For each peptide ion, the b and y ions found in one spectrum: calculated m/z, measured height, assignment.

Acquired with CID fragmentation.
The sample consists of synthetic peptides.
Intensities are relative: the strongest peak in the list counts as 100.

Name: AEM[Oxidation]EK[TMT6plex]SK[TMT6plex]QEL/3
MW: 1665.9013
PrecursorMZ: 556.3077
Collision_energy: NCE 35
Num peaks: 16
201.087 2 b2
261.145 2 y2
348.122 3 b3
389.203 9 y3
417.250 16 y5 2+
461.231 14 b6 2+
477.165 6 b4
595.879 15 y6 2+
639.860 100 b7 2+
660.400 20 y7 2+
703.889 64 b8 2+
733.918 21 y8 2+
746.461 7 y4
768.411 2 b9 2+
833.493 15 y5
834.423 7 b5

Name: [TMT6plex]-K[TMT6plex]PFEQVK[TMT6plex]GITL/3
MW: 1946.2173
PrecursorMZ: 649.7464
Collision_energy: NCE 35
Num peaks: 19
294.218 37 b1 2+
416.278 16 b3 2+
430.294 5 y6 2+
480.800 100 b4 2+
544.829 63 b5 2+
587.428 58 b1
594.363 32 b6 2+
680.906 16 y10 2+
760.513 47 y5
772.992 21 b7 2+
801.503 32 b8 2+
831.549 11 b3
858.045 47 b9 2+
859.581 63 y6
908.569 5 b10 2+
960.592 5 b4
987.640 26 y7
1116.683 5 y8
1360.804 26 y10

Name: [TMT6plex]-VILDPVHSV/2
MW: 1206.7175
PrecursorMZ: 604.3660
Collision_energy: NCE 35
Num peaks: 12
329.239 1 b1
342.177 19 y3
442.323 1 b2
502.311 46 b7 2+
538.298 51 y5
545.827 34 b8 2+
555.407 10 b3
653.325 1 y6
670.434 100 b4
767.486 2 b5
866.555 61 b6
879.493 1 y8

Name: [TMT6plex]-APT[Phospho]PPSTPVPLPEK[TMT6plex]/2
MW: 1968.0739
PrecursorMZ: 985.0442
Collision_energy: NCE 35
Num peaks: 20
301.207 5 b1
376.276 5 y1
579.274 8 b3
602.371 8 y3
647.384 1 y10 2+
695.911 4 y11 2+
786.418 6 y12 2+
812.508 14 y5
834.944 5 y13 2+
860.412 1 b6
961.459 1 b7
1008.629 8 y7
1109.677 2 y8
1157.581 4 b9
1196.709 5 y9
1293.762 2 y10
1367.717 3 b11
1390.814 100 y11
1593.813 2 b13
1668.881 2 y13

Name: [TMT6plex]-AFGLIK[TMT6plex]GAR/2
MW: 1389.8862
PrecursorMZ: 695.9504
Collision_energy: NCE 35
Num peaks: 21
301.207 19 b1
303.178 3 y3
330.721 1 y4 2+
443.805 1 y6 2+
448.276 10 b2
472.316 2 y7 2+
505.297 9 b3
544.865 12 b6 2+
545.850 11 y8 2+
573.376 3 b7 2+
608.895 19 b8 2+
618.381 100 b4
660.435 35 y4
731.465 8 b5
773.519 5 y5
886.604 6 y6
943.625 19 y7
1088.723 9 b6
1090.693 32 y8
1145.745 3 b7
1216.782 18 b8